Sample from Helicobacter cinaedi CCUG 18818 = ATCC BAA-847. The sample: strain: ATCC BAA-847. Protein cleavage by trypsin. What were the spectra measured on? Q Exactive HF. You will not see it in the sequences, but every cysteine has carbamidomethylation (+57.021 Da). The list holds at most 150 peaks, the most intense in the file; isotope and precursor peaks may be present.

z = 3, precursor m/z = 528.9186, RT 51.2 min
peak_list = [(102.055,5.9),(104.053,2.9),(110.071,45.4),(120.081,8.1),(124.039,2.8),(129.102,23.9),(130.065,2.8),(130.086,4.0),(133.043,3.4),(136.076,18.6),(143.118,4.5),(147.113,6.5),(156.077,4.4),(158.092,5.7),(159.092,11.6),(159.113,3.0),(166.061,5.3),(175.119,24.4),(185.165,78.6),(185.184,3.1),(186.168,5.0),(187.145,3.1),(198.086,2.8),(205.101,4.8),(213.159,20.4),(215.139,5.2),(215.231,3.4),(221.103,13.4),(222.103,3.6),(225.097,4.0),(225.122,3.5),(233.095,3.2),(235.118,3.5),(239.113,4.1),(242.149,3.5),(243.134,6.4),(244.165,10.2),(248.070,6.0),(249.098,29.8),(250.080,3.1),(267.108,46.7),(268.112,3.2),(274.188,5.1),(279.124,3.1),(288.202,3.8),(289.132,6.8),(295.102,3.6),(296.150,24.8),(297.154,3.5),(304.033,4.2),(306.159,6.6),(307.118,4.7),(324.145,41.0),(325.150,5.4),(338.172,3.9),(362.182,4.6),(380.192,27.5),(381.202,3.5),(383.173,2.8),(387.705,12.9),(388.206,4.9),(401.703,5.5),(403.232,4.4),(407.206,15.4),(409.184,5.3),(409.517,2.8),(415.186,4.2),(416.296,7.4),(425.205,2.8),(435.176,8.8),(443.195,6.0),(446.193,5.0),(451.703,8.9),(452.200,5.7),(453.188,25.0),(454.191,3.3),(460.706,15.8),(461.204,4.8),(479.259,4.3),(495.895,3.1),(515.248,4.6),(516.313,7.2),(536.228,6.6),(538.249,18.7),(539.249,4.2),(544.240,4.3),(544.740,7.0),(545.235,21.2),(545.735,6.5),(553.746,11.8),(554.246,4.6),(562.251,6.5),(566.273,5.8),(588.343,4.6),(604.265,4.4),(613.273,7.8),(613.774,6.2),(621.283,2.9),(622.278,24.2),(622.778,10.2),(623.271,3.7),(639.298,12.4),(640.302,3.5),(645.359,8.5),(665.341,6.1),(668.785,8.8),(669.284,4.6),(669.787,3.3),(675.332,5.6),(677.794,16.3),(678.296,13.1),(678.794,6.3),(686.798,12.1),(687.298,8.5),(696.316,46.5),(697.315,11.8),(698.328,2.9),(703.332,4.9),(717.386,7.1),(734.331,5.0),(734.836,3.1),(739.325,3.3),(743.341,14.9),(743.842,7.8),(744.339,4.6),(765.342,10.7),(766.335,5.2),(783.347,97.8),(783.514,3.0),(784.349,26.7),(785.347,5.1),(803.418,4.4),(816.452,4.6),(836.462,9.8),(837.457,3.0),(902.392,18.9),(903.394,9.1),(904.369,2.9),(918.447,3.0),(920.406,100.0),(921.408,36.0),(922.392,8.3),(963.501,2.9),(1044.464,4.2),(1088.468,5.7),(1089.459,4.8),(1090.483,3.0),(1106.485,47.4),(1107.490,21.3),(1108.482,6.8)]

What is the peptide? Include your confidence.
1. VLEHWHSGTMTMR [high]

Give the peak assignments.
175.119 is y1, 306.159 is y2, 407.206 is y3, 538.249 is y4, 639.298 is y5, 696.316 is y6, 783.347 is y7, 920.406 is y8, 460.706 is y8^2+, 1106.485 is y9, 553.746 is y9^2+, 622.278 is y10^2+, 415.186 is y10^3+, 686.798 is y11^2+, 743.341 is y12^2+, 495.895 is y12^3+, 213.159 is b2, 479.259 is b4, 665.341 is b5, 401.703 is b6^2+, 158.092 is y1-NH3, 289.132 is y2-NH3, 621.283 is y5-H2O, 765.342 is y7-H2O, 383.173 is y7-H2O^2+, 902.392 is y8-H2O, 451.703 is y8-H2O^2+, 1088.468 is y9-H2O, 544.740 is y9-H2O^2+, 545.235 is y9-NH3^2+, 613.273 is y10-H2O^2+, 677.794 is y11-H2O^2+, 734.331 is y12-H2O^2+, 515.248 is b9-H2O^2+, 185.165 is a2, 205.101 is internal TM-CO, 215.139 is internal LE-CO, 225.097 is internal HS, 225.122 is internal LE-H2O, 233.095 is internal TM, 239.113 is internal EH-CO, 243.134 is internal LE, 249.098 is internal EH-H2O, 267.108 is internal EH, 296.150 is internal HW-CO, 324.145 is internal HW, 362.182 is internal LEH-H2O, 380.192 is internal LEH, 435.176 is internal EHW-H2O, 453.188 is internal EHW, 461.204 is internal HWH, 566.273 is internal LEHW, 102.055 is immonium E, 104.053 is immonium M, 110.071 is immonium H, 159.092 is immonium W, 186.168 is a2 M+1, 268.112 is internal EH M+1, 297.154 is internal HW-CO M+1, 325.150 is internal HW M+1, 452.200 is y8-H2O^2+ M+1, 454.191 is internal EHW M+1, 539.249 is y4 M+1, 545.735 is y9-NH3^2+ M+1, 554.246 is y9^2+ M+1, 613.774 is y10-H2O^2+ M+1, 622.778 is y10^2+ M+1, 640.302 is y5 M+1, 678.296 is y11-H2O^2+ M+1, 678.794 is y11-H2O^2+ M+2, 687.298 is y11^2+ M+1, 697.315 is y6 M+1, 734.836 is y12-H2O^2+ M+1, 743.842 is y12^2+ M+1, 744.339 is y12^2+ M+2, 784.349 is y7 M+1, 785.347 is y7 M+2, 903.394 is y8-H2O M+1, 921.408 is y8 M+1, 1107.490 is y9 M+1
Probably mixed in: IQESYM(ox)VEGDLRK, charge 3, m/z 528.60; its peaks: 147.113 is y1, 242.149 is b2, 416.296 is y3, 588.343 is y5, 717.386 is y6, 816.452 is y7